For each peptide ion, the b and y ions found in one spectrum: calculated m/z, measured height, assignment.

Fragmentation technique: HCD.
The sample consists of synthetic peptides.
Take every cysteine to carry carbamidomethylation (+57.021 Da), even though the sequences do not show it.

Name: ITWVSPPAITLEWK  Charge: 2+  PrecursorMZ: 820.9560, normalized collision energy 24
147.11[100] "y1"
215.14[600] "b2"
333.19[400] "y2"
401.22[2700] "b3"
462.23[200] "y3"
500.29[2000] "b4"
527.80[1600] "y9++"
571.32[800] "y10++"
575.32[200] "y4"
587.32[1500] "b5"
676.37[500] "y5"
684.37[100] "b6"
713.89[1100] "y12++"
764.41[100] "y13++"
789.45[200] "y6"
957.54[900] "y8"
965.55[100] "b9"
1054.59[10000] "y9"
1141.63[9702] "y10"
1240.69[2200] "y11"
1426.77[500] "y12"

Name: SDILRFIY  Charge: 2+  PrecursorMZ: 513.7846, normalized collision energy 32
182.08[6802] "y1"
203.07[3501] "b2"
293.17[600] "b5++"
295.17[700] "y2"
316.15[1400] "b3"
585.34[3999] "b5"
598.33[3601] "y4"
711.42[10000] "y5"
732.40[8101] "b6"
824.50[6802] "y6"
845.49[4600] "b7"
939.53[1100] "y7"

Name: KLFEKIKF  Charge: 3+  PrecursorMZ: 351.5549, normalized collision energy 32
166.09[5770] "y1"
242.19[5770] "b2"
294.18[10000] "y2"
323.70[385] "b5++"
389.25[1154] "b3"
406.24[1923] "y6++"
407.27[2692] "y3"
462.78[769] "y7++"
518.30[6540] "b4"
535.36[2308] "y4"
646.39[2692] "b5"
664.40[4615] "y5"
811.47[2308] "y6"

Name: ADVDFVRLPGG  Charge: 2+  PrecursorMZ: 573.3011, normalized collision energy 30
187.07[2700] "b2"
230.11[5098] "y3"
286.14[1300] "b3"
343.20[700] "y4"
373.22[500] "y7++"
401.17[1600] "b4"
402.21[200] "b7++"
480.27[100] "y9++"
499.30[3999] "y5"
548.24[600] "b5"
598.37[5098] "y6"
647.30[100] "b6"
745.44[6401] "y7"
803.40[1600] "b7"
860.46[10000] "y8"
916.49[2000] "b8"
959.53[1700] "y9"
1074.56[300] "y10"

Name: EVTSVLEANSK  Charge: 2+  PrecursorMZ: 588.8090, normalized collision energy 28
147.11[200] "y1"
229.12[2300] "b2"
234.14[500] "y2"
330.17[500] "b3"
348.19[1000] "y3"
380.71[200] "y7++"
417.20[400] "b4"
419.22[2400] "y4"
474.75[400] "y9++"
516.27[200] "b5"
548.27[3999] "y5"
661.35[10000] "y6"
760.42[2900] "y7"
829.43[200] "b8"
847.45[3401] "y8"
948.50[6201] "y9"

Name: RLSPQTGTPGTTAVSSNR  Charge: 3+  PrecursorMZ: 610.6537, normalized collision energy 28
175.12[200] "y1"
270.19[200] "b2"
289.16[200] "y2"
291.67[300] "b5++"
342.20[400] "b6++"
357.22[1100] "b3"
367.69[200] "y7++"
370.71[300] "b7++"
376.19[1100] "y3"
418.22[100] "y8++"
421.23[1801] "b8++"
463.23[4800] "y4"
495.25[8999] "y10++"
498.27[300] "b10++"
545.78[500] "y11++"
548.79[200] "b11++"
562.29[5601] "y5"
582.34[2400] "b5"
599.31[1500] "b12++"
633.33[3701] "y6"
634.83[300] "b13++"
683.38[1300] "b6"
734.38[2700] "y7"
740.40[2300] "b7"
835.43[1000] "y8"
841.45[10000] "b8"
892.45[2000] "y9"
989.50[5898] "y10"
995.53[500] "b10"
1090.55[200] "y11"
1096.57[400] "b11"
1147.57[200] "y12"
1248.62[100] "y13"
1268.66[200] "b13"